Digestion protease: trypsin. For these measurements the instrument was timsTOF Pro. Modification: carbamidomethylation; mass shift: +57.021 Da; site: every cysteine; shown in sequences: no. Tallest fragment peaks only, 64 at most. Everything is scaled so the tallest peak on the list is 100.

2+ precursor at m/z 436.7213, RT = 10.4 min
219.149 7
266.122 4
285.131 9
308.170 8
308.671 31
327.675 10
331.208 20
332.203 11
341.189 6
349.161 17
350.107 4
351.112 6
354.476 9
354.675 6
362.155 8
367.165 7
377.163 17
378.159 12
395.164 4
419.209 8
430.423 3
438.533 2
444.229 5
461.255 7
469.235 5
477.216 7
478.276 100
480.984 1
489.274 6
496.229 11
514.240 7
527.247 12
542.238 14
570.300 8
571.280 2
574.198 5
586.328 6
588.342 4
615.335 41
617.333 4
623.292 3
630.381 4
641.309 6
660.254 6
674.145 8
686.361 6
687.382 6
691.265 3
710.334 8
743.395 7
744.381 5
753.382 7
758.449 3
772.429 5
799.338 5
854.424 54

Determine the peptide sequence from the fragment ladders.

The precursor at m/z 436.7213, charge 2+, has a neutral mass of 871.428 Da.

Series: y; read from: C-terminus; start: water plus a proton (19.018):
y? 331.208: +312.190 = a gap consistent with R + R
y? 478.276: +147.068 = F
y? 615.335: +137.059 = H
y? 686.361: +71.026 = A
y? 743.395: +57.034 = G
From the end of the y ladder to the whole peptide (MH+): 129.04 = E

With a proton (1.007) as the starting point, the b ladder from the N-terminus reads:
b? 395.164: +394.157 = a stretch of undetermined residues
b? 542.238: +147.074 = F
b? 641.309: +99.071 = V
Last b -> MH+ - H2O (whole peptide): 213.12 = possibly G + R, or N + V (order not shown)

Reading, N- to C-terminus: EGAHFV<gap 213.12> (unresolved stretches are given as masses).

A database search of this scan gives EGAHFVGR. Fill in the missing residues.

213.12: GR, 213.123 by calculation
The whole peptide comes to 871.430 Da, against 871.428 measured.

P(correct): 99%
What each peak is: 266.122 int. GAH, 308.170 y5++, 331.208 y3+, 395.164 b4+, 461.255 y4-NH3+, 478.276 y4+, 514.240 a5+, 542.238 b5+, 615.335 y5+, 623.292 b6-H2O+, 641.309 b6+, 686.361 y6+, 743.395 y7+